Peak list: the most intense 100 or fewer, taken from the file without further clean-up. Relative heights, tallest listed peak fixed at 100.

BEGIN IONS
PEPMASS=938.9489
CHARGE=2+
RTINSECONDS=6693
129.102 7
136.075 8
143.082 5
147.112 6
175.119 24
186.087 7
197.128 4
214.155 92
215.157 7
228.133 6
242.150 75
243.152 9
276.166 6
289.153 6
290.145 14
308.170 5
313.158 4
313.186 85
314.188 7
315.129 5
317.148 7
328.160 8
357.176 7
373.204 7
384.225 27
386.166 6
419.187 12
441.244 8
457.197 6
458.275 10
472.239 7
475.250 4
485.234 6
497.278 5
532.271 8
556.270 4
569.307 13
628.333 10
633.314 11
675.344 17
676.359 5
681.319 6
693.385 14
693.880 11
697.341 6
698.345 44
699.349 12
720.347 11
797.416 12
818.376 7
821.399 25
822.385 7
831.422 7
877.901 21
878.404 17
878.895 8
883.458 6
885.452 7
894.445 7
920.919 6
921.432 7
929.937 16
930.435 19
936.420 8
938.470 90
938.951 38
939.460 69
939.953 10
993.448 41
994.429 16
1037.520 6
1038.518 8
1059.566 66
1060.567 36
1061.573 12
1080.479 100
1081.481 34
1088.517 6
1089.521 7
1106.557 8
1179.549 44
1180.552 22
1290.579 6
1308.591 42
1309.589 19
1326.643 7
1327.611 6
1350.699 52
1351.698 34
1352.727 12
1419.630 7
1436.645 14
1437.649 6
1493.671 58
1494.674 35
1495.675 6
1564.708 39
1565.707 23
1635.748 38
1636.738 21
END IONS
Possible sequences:
* (+57.02)-ALAAGQEVSGDTSTLEDR	0.60
Observed mass: 1875.883 Da
Marked peaks:
y10: 1080.479
a2: 214.155
b3: 313.186
b2: 242.150
p²⁺ iso1: 939.460
y14: 1493.671
b7: 698.345
y11: 1179.549
y12: 1308.591
y9: 993.448
y15: 1564.708
p²⁺: 938.951
y16: 1635.748
y14 iso1: 1494.674
y10 iso1: 1081.481
b4: 384.225
y7: 821.399
y1: 175.119
y15 iso1: 1565.707
y11 iso1: 1180.552
y16 iso1: 1636.738
y12 iso1: 1309.589
p-H2O²⁺ iso1: 930.435
p-H2O²⁺: 929.937
y2: 290.145
y13: 1436.645
b6: 569.307
b8: 797.416
y3: 419.187
b7 iso1: 699.349
y6: 720.347
y5: 633.314
p²⁺ iso2: 939.953
b2 iso1: 243.152
int. AAGQ: 328.160
b5: 441.244
y4: 532.271
y8: 936.420
b3 iso1: 314.188
int. GQ: 186.087
y16²⁺: 818.376
y13-NH3: 1419.630
a2 iso1: 215.157
int. QEV: 357.176
y13 iso1: 1437.649
y14 iso2: 1495.675
int. AGQE: 386.166
b14-H2O: 1327.611
b7-NH3: 681.319
y12-H2O: 1290.579
int. GQE: 315.129
int. AA: 143.082

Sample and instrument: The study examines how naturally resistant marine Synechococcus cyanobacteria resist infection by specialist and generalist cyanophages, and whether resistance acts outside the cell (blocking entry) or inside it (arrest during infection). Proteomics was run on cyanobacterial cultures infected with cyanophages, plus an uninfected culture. Sample conditions: organism: Synechococcus; treatment: cyanophage infection. enzyme=trypsin. Spectra were recorded on Q Exactive using HCD fragmentation.